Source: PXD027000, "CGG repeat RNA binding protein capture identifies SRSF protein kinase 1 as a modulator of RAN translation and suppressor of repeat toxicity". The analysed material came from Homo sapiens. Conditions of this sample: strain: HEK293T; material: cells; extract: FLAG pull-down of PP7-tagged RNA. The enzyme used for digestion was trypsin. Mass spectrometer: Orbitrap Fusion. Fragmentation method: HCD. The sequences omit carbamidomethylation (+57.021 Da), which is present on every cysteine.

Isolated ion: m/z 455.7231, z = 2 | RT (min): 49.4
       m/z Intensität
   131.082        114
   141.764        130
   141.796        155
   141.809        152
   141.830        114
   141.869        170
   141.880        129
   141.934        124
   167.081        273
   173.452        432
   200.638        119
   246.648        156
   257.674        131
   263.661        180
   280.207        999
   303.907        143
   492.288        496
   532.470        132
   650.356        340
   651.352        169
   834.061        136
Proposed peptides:
1. EMGTPDVR[Label:13C(6)] (0.65)
Precursor neutral mass: 909.432 Da
Explained peaks: 280.21: y2; 492.29: y4; 246.65: y4++; 650.36: y6